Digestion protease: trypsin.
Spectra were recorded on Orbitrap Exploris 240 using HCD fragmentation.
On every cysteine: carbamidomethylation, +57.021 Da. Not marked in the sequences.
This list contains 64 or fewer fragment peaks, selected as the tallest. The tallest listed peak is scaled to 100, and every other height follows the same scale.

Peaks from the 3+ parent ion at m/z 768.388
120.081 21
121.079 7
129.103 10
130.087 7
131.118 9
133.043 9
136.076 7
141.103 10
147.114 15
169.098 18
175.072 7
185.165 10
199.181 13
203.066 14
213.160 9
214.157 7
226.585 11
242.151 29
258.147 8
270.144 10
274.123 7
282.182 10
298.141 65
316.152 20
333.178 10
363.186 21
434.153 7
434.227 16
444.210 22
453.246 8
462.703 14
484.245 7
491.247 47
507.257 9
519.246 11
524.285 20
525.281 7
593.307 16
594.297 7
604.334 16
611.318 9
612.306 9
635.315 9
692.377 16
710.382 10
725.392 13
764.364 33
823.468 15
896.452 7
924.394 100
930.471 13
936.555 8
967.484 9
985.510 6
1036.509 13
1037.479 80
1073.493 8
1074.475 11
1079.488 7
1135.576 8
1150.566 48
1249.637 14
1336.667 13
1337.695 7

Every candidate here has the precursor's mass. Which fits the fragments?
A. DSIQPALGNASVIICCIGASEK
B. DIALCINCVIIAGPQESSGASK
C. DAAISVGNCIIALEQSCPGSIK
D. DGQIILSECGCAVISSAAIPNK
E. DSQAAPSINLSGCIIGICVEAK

Result: A, DSIQPALGNASVIICCIGASEK. How many b and y ions match? 21 for A, 1 for B, 1 for C, 2 for D and 3 for E.

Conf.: 0.99
Identified fragments:
| m/z | ion |
|---|---|
| 129.103 | y1-H2O |
| 130.087 | y1-NH3 |
| 133.043 | immonium C(cam) |
| 141.103 | PA-CO internal |
| 147.114 | y1 |
| 169.098 | PA internal |
| 175.072 | a2 |
| 185.165 | VI-CO internal |
| 203.066 | b2 |
| 213.160 | VI internal |
| 214.157 | IQ-CO internal |
| 242.151 | IQ internal |
| 258.147 | y2-H2O |
| 274.123 | IC internal |
| 282.182 | PAL internal |
| 298.141 | b3-H2O |
| 316.152 | b3 |
| 363.186 | y3 |
| 434.153 | ICC internal |
| 434.227 | y4 |
| 444.210 | b4 |
| 453.246 | PALGN internal |
| 462.703 | y8++ |
| 491.247 | y5 |
| 519.246 | y9++ |
| 524.285 | PALGNA internal |
| 594.297 | b6-H2O |
| 604.334 | y6 |
| 612.306 | b6 |
| 725.392 | b7 |
| 764.364 | y7 |
| 896.452 | b9 |
| 924.394 | y8 |
| 930.471 | y18++ |
| 967.484 | b10 |
| 985.510 | y19-H2O++ |
| 1036.509 | b11-H2O |
| 1037.479 | y9 |
| 1135.576 | b12-H2O |
| 1150.566 | y10 |
| 1249.637 | y11 |
| 1336.667 | y12 |